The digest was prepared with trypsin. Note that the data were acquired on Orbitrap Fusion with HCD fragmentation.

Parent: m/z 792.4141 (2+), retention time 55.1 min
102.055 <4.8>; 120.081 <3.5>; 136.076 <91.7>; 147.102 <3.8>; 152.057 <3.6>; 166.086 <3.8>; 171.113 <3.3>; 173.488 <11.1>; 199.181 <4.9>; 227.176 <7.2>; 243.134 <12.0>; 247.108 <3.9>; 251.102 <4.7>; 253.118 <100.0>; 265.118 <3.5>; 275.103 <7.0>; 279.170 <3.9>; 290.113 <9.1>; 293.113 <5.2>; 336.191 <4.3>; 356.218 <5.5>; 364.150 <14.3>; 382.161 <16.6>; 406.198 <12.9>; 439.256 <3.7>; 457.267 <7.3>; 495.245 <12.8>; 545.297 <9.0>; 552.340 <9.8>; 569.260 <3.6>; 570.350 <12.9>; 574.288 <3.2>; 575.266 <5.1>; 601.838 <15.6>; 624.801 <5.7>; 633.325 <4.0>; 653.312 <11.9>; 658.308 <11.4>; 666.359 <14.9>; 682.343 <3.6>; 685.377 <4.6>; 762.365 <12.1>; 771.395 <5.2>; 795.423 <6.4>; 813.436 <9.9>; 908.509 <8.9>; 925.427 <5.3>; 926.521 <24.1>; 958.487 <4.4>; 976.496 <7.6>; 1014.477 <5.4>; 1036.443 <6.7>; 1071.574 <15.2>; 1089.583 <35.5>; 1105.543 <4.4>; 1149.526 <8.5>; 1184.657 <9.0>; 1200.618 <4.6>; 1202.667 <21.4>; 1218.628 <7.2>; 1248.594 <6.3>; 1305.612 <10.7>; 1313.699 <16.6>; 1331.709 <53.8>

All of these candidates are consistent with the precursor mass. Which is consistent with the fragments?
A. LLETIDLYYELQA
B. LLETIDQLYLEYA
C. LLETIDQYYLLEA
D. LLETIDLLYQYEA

B = LLETIDQLYLEYA.

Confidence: 99%
Peak identities:
253.118	y2
382.161	y3
495.245	y4
658.308	y5
771.395	y6
1014.477	y8
227.176	b2
356.218	b3
457.267	b4
570.350	b5
685.377	b6
813.436	b7
926.521	b8
1089.583	b9
1202.667	b10
1331.709	b11
364.150	y3-H2O
439.256	b4-H2O
552.340	b5-H2O
795.423	b7-H2O
908.509	b8-H2O
1071.574	b9-H2O
1184.657	b10-H2O
1313.699	b11-H2O
199.181	a2
243.134	int. LE
265.118	int. EY-CO
275.103	int. EY-H2O
293.113	int. EY
406.198	int. YLE
569.260	int. YLEY
102.055	immonium E
136.076	immonium Y